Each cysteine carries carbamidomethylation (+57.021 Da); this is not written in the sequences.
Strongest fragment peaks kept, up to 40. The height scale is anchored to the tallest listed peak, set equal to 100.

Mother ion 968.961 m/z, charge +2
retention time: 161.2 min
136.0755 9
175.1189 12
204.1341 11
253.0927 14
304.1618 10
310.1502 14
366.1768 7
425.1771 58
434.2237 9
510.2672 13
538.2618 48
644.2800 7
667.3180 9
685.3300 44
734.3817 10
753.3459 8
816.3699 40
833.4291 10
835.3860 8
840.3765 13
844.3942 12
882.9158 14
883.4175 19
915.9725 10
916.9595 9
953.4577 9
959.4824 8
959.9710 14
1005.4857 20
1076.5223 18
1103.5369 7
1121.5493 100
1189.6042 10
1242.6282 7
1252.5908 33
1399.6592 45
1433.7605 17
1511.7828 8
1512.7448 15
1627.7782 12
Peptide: ATHDIFMPALSSTMTEGK
ID confidence: 0.99
Next best: none found
Bond coverage: 11 of 17
Observed mass: 1935.907 Da
Stretches of unproven order: A1-T2, P8-A9, S12-M14, T15-E16, G17-K18
Assignments: 204.1341 is y2; 253.0927 is HD internal; 310.1502 is b3; 366.1768 is HDI internal; 425.1771 is b4; 434.2237 is y4; 510.2672 is a5; 538.2618 is b5; 667.3180 is b6-18; 685.3300 is b6; 753.3459 is y7; 816.3699 is b7; 840.3765 is y8; 882.9158 is y16^2+; 883.4175 is y16^2+ 13C; 953.4577 is y9; 1103.5369 is y11-18; 1121.5493 is y11; 1252.5908 is y12; 1399.6592 is y13; 1512.7448 is y14; 1627.7782 is y15

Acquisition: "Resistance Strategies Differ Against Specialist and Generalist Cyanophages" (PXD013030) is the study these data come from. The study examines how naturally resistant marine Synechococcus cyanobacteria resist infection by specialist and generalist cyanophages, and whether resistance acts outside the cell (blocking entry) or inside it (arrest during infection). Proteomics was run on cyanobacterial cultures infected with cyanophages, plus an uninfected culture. Experimental condition: organism: Synechococcus; treatment: cyanophage infection. Digestion was done with trypsin. Instrument: Q Exactive, HCD.